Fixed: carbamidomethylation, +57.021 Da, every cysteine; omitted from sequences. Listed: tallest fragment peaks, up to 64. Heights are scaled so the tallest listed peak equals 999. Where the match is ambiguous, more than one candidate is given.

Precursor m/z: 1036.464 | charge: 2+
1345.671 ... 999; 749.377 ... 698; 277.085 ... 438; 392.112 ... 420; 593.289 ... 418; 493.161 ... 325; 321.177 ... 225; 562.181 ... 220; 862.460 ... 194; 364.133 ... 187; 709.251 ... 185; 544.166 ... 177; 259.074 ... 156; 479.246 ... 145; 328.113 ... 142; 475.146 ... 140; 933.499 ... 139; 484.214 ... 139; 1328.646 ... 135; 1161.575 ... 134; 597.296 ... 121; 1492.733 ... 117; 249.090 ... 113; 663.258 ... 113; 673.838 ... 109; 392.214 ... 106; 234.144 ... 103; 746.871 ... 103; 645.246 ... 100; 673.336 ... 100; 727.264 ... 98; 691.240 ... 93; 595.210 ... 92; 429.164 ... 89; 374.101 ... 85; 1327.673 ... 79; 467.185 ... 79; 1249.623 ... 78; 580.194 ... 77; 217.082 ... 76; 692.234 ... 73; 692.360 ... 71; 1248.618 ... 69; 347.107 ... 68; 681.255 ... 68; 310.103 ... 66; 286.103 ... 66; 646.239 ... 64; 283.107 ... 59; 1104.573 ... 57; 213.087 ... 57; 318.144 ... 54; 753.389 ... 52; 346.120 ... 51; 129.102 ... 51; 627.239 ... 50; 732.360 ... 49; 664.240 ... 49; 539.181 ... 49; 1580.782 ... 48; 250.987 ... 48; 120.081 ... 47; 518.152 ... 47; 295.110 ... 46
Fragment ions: y_2 at 234.144 | y_3 at 321.177 | y_4 at 392.214 | y_5 at 479.246 | y_6 at 593.289 | y_7 at 692.360 | y_8 at 749.377 | y_9 at 862.460 | y_10 at 933.499 | y_12 at 1104.573 | y_13 at 1161.575 | y_14 at 1248.618 | y_15 at 1345.671 | y_15^2 at 673.336 | y_16 at 1492.733 | y_16^2 at 746.871 | b_2 at 277.085 | b_3 at 392.112 | b_4 at 493.161 | b_5 at 580.194 | b_6 at 727.264 | y_1-18 at 129.102 | y_8-17 at 732.360 | y_15-18 at 1327.673 | y_15-17 at 1328.646 | b_2-64 at 213.087 | b_2-18 at 259.074 | b_3-64 at 328.113 | b_3-18 at 374.101 | b_4-64 at 429.164 | b_4-18 at 475.146 | b_5-18 at 562.181 | b_6-64 at 663.258 | b_6-18 at 709.251 | a_2 at 249.090 | DT internal at 217.082 | PSGGNA internal at 484.214 | imm. F at 120.081 | y_15^2 isotope at 673.838 | y_14 isotope at 1249.623
Best match: M(+15.99)EDTSFPSGGNAIGVNSASSK, probability 99%
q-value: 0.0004
Organism: Homo sapiens
Observed mass: 2070.913 Da

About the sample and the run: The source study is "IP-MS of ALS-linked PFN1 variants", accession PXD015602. Sample from Homo sapiens. Experimental condition: extract: immunoprecipitation of PFN1; genotype: wild-type PFN1. The peptides come from proteins digested with trypsin. Peptides were fragmented with HCD and the spectra were recorded on Q Exactive.